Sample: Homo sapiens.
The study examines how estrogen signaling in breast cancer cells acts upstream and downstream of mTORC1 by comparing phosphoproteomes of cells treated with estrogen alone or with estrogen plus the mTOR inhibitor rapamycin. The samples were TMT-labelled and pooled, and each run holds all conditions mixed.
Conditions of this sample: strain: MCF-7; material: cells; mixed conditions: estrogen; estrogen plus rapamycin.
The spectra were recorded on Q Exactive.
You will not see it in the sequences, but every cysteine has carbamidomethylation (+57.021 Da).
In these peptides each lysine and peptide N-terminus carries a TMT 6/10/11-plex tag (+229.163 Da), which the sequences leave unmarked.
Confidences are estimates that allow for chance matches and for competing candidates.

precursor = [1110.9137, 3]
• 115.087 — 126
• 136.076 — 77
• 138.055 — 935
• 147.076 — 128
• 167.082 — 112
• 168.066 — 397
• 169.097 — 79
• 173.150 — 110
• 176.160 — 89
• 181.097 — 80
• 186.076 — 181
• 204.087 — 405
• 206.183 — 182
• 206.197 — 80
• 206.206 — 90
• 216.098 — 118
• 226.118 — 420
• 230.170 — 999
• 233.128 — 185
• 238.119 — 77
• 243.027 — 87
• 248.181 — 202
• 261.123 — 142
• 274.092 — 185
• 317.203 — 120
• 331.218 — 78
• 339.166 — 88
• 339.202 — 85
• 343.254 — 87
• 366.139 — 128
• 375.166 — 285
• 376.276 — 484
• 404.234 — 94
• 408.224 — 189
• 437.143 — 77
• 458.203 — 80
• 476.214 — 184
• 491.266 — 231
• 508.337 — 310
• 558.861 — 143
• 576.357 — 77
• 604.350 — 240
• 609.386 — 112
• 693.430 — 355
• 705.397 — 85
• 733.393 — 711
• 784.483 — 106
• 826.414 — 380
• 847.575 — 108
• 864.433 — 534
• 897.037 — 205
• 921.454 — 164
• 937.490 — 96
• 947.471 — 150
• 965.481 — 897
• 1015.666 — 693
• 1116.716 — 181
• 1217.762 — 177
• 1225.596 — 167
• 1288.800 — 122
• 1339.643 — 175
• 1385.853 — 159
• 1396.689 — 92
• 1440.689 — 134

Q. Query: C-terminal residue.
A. Lysine [K].

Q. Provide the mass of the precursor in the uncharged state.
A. 3329.719 Da, obtained as 3 × (m/z − 1.00728).

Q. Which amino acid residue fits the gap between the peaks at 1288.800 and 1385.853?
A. Observed 97.053, residue mass 97.053, matched to proline (P).

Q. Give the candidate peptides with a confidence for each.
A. {"SSSLEMTPYNTPQLS(+79.97)PATTPANKK": "near certain, 99%"}

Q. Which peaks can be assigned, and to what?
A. y1 376.28, y3 847.58, y5 1015.67, y5^2 508.34, y6 1116.72, y6^2 558.86, y7 1217.76, y7^2 609.39, y8 1288.80, y9 1385.85, y9^2 693.43, b1 317.20, b2 404.23, b3 491.27, b4 604.35, b5 733.39, b6 864.43, b7 965.48, b9 1225.60, b10 1339.64, b11 1440.69, y11-98^2 784.48, y13-98^2 897.04, b7-18 947.47, a4 576.36, a5 705.40, a7 937.49, int. PA 169.10, int. NT 216.10, int. PQ 226.12, int. PY-28 233.13, int. PY 261.12, int. PQL 339.20, int. PYN 375.17, int. S(+79.97)PAT 437.14, int. TPYN 476.21, imm(Y) 136.08, cleaved tag 230.17

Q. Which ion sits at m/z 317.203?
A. m/z 317.203 is due to b1, that is, the first residue (S), charge 1+.

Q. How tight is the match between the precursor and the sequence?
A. Theoretical m/z = 1110.9135, thus error = +0.2 ppm.